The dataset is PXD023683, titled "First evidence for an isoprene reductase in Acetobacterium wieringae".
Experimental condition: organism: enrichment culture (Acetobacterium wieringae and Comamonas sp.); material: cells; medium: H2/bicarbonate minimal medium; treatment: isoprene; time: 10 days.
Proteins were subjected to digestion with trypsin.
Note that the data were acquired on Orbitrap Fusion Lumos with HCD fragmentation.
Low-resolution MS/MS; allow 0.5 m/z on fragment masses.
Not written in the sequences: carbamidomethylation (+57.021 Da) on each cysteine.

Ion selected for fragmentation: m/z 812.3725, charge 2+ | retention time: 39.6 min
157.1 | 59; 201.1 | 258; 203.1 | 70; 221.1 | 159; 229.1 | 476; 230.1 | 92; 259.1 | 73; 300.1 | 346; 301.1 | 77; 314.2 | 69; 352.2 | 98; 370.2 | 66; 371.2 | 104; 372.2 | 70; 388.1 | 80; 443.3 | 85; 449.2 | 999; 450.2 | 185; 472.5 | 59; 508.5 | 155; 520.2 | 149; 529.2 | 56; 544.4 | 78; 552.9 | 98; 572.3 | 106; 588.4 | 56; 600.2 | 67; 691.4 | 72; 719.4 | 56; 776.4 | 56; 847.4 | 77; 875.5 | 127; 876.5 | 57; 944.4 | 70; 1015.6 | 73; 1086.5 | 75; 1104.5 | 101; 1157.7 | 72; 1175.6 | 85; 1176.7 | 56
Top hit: ALEEEFGVSAAAPMAM
Confidence: 99%
Mods: none | Intensity explained: 57% | Bond coverage: 10 of 15 | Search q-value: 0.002 | Termini: one end was not made by the enzyme
Identified fragments: 157.1 (a2); 203.1 (y2-H2O); 221.1 (y2); 314.2 (b3); 352.2 (y3); 443.3 (b4); 449.2 (y4); 450.2 (y4 M+1); 520.2 (y5); 544.4 (a5); 572.3 (b5); 691.4 (a6); 719.4 (b6); 776.4 (b7); 847.4 (a8); 875.5 (b8); 876.5 (b8 M+1); 944.4 (b9-H2O); 1015.6 (b10-H2O); 1086.5 (b11-H2O); 1104.5 (b11); 1175.6 (b12); 1176.7 (b12 M+1)